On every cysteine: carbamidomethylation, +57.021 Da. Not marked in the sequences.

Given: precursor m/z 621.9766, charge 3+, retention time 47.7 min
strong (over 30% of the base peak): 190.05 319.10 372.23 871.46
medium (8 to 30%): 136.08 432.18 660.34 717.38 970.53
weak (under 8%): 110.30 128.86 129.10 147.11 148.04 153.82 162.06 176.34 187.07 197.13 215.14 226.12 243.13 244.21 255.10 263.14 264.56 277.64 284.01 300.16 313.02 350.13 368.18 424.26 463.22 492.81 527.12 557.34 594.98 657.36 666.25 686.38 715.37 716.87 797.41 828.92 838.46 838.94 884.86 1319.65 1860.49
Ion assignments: 147.11 (y1); 372.23 (y3); 557.34 (y5); 686.38 (y6); 871.46 (y8); 970.53 (y9); 1319.65 (y12); 660.34 (y12++); 716.87 (y13++); 190.05 (b1); 319.10 (b2); 432.18 (b3); 129.10 (y1-H2O); 797.41 (y7-NH3); 828.92 (y15-H2O++); 255.10 (b2-CH4SO); 368.18 (b3-CH4SO); 162.06 (a1); 187.07 (internal GE); 215.14 (internal EL-CO); 226.12 (internal PQ); 243.13 (internal EL); 263.14 (internal YV); 300.16 (internal LGE); 350.13 (internal GEY); 463.22 (internal LGEY); 136.08 (Imm-Y)
Candidates:
1) [+42.0106]-M[+15.9949]ELLGEYVGQEGKPQK, probability 99%
Modifications: acetylation on the N-terminus and oxidation on M1; Elemental formula: C81H130N20O28S; Theoretical neutral mass: 1862.9084 Da; Precursor mass error: -0.2 ppm; Bonds covered: 10 of 15; Protein match: EKC/KEOPS complex subunit GON7 (GON7, Q9BXV9); Position in protein: 1-16; Organism: Homo sapiens; Neutral mass: 1862.908 Da; Stretches of unproven order: G5-Y7, G9-Q10, G12-K13, P14-Q15

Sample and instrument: The sample was taken from Homo sapiens. Digest: trypsin. Fragmentation was done with HCD.